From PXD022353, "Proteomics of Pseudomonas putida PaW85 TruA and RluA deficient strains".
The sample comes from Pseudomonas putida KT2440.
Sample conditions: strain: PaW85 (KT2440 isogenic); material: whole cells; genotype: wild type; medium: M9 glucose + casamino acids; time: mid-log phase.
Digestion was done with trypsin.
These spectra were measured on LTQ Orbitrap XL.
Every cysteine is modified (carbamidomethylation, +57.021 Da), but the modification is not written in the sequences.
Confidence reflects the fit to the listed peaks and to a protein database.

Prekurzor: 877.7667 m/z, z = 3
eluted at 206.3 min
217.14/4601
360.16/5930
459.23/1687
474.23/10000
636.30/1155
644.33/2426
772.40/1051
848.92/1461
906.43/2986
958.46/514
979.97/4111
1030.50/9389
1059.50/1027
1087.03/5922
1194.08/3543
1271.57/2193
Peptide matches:
1. MIDVLTFDQQTDEELARPPAWR (0.90)
Calculated mass: 2630.2799 Da
Share of listed intensity explained: 68%
Cleavages seen: 7 of 21
Source protein: Polyphosphate kinase-2-related domain-containing protein (PP_1752, Q88M23)
Location: 69-90
Species: Pseudomonas putida
Identified fragments: 217.14 a2; 360.16 b3; 459.23 b4; 848.92 y14++; 906.43 y15++; 979.97 y16++; 1030.50 y17++; 1087.03 y18++; 1194.08 y20++
Probable co-eluting peptide: SFNGDDWLYFNPDTGEQGLPSDR [z=3] - 474.23 y4; 644.33 y6; 772.40 y7; 958.46 y9; 1059.50 y10